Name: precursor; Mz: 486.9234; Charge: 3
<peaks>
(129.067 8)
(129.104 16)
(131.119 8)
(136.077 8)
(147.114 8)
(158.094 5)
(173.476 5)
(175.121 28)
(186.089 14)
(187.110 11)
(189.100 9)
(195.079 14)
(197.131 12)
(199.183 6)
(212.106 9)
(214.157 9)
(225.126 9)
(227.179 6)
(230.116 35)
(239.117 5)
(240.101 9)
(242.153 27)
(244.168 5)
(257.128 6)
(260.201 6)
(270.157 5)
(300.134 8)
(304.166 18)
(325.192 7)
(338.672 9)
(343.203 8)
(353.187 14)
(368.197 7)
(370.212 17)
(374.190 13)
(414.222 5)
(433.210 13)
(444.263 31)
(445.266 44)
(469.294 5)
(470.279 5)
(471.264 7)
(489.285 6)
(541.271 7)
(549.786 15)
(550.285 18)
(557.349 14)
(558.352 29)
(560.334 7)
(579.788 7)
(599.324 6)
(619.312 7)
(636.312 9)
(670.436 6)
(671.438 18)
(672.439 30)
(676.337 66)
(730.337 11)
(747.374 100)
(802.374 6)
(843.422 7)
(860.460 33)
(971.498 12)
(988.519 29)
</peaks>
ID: TQLQQIAGK(+58.01)EER
ID confidence: likely, 75%
Observed mass: 1457.748 Da
Fragment matches:
129.067 → internal AG
158.094 → y1-NH3
175.121 → y1
212.106 → b2-H2O
214.157 → internal QL-CO
230.116 → b2
242.153 → internal QL
257.128 → internal QQ
304.166 → y2
325.192 → b3-H2O
338.672 → y5++
343.203 → b3
370.212 → internal QLQ
374.190 → y6++
433.210 → y3
471.264 → b4
549.786 → y9-H2O++
550.285 → y9-NH3++
599.324 → b5
619.312 → y4
676.337 → y5
747.374 → y6
860.460 → y7
971.498 → y8-NH3
988.519 → y8

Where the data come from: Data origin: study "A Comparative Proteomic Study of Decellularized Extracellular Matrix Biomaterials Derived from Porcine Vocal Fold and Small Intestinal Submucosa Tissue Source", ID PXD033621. This one is from Sus scrofa. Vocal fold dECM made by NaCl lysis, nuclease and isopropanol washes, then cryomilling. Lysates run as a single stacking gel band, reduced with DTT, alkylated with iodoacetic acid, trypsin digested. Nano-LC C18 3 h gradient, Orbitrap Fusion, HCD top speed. Sample details: material: small intestinal submucosa; treatment: decellularized (commercial). Proteins were digested with trypsin. These spectra were measured on Orbitrap Fusion.